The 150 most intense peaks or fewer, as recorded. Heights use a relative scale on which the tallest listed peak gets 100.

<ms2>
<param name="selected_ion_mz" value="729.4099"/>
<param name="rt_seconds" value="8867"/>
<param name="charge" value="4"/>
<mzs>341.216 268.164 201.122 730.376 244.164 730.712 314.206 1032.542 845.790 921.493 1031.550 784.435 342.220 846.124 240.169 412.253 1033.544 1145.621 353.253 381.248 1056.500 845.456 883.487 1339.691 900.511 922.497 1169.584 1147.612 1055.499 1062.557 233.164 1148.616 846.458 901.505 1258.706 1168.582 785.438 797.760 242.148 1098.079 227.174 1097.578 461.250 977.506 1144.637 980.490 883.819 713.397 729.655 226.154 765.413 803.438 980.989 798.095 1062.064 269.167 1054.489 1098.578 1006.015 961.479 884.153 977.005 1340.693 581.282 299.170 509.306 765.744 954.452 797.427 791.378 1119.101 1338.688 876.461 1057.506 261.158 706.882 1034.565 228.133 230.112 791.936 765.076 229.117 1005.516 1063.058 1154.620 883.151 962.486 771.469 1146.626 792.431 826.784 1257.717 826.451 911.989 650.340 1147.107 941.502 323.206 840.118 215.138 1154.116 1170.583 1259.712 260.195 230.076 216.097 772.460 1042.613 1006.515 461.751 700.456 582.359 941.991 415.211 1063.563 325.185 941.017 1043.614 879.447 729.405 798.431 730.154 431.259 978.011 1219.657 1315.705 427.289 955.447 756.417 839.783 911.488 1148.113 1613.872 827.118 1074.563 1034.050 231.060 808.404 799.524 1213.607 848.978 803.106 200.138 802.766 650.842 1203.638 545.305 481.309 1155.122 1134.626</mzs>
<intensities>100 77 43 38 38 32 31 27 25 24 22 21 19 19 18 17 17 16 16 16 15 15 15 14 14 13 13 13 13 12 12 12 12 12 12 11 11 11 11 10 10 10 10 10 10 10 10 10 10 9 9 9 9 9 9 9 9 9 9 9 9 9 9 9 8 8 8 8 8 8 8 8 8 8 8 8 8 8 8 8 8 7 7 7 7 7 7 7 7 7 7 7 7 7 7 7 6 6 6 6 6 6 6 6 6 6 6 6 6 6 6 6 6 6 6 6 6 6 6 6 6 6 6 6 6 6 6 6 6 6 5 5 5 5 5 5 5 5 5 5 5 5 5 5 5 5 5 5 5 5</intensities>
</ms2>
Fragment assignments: 200.138 internal-NL-CO, 216.097 internal-NT, 226.154 y2-H2O+, 227.174 internal-IL, 228.133 internal-NL, 240.169 a3+, 242.148 internal-LGA, 244.164 y2+, 268.164 b3+, 269.167 b3+ 13C, 299.170 internal-LAN, 323.206 y3-H2O+, 341.216 y3+, 342.220 y3+ 13C, 353.253 a4+, 381.248 b4+, 412.253 y4+, 461.250 y9++, 461.751 y9++ 13C, 481.309 a6+, 509.306 b6+, 582.359 y6+, 650.340 b14++, 650.842 b14++ 13C, 706.882 b15++, 713.397 y7+, 729.405 precursor++++, 729.655 precursor++++ 13C, 756.417 b16++, 765.076 y23+++, 765.413 y23+++ 13C, 765.744 y23+++ 13C2, 784.435 y8+, 785.438 y8+ 13C, 791.936 b17++, 792.431 b17++ 13C, 797.427 b25+++, 797.760 b25+++ 13C, 798.095 b25+++ 13C2, 798.431 b25+++ 13C3, 802.766 y24+++, 803.106 y24+++ 13C, 803.438 y24+++ 13C2, 826.451 y25+++, 826.784 y25+++ 13C, 827.118 y25+++ 13C2, 845.456 y26+++, 845.790 y26+++ 13C, 846.124 y26+++ 13C2, 846.458 y26+++ 13C3, 883.151 y27+++, 883.487 y27+++ 13C, 883.819 y27+++ 13C2, 884.153 y27+++ 13C3, 921.493 y9+, 922.497 y9+ 13C, 941.017 b20++, 1031.550 b12-NH3+, 1147.107 y23++, 1147.612 y23++ 13C, 1148.113 y23++ 13C2, 1148.616 y23++ 13C3, 1219.657 y12+, 1315.705 y13-NH3+
Top hit: PGILGALGNTGPHNLVALANLHAMGIAPPK, high
PTMs: none | Chemical formula: C131H216N38O35S | Intensity explained: 51% | Backbone bonds with an ion: 19 of 29 | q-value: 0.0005

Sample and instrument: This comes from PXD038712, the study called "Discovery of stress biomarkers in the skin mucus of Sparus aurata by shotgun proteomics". Taxon: Sparus aurata. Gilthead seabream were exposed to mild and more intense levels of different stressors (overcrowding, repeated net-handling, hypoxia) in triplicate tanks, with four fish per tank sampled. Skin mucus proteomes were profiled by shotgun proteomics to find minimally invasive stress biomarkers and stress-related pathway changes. Sample details: material: skin mucus; treatment: hypoxia. Protease: trypsin. The peptides were measured on Q Exactive.